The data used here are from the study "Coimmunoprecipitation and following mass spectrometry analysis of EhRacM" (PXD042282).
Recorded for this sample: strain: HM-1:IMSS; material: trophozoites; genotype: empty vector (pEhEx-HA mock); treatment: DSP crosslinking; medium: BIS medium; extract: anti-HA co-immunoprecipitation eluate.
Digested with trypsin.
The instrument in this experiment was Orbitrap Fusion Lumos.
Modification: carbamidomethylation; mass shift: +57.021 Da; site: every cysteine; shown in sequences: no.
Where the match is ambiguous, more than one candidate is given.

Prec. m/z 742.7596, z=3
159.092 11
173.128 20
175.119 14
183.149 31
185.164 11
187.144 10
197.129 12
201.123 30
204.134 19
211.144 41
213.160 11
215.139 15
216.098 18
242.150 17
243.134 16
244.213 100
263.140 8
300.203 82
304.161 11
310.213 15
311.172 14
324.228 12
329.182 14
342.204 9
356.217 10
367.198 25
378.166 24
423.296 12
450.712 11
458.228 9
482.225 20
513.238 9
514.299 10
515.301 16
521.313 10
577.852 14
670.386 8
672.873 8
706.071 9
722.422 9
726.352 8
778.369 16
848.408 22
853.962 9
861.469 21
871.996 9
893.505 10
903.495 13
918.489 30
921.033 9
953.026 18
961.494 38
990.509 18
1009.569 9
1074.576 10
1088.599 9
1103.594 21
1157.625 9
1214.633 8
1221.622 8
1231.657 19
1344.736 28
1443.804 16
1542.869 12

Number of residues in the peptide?
Length: 19 residues.

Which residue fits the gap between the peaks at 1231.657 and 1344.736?
The gap amounts to 113.079; the matching residue is leucine or isoleucine (L/I) at residue mass 113.084.

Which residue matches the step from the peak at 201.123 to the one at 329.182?
Peak-to-peak difference 128.059; matches glutamine (Q), residue mass 128.059.

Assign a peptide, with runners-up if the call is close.
ISQLEIVVIQLEEENKTLK
How sure: 0.99

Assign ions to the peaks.
173.128 = a2, 201.123 = b2, 311.172 = b3-H2O, 329.182 = b3, 342.204 = int EIV, 356.217 = int LEI, 458.228 = int SQLE, 672.873 = y11++, 861.469 = y7, 990.509 = y8, 1103.594 = y9, 1214.633 = y10-NH3, 1231.657 = y10, 1344.736 = y11, 1443.804 = y12, 1542.869 = y13

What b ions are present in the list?
b2 and b3.

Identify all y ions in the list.
y7, y8, y9, y10, y11, y12 and y13.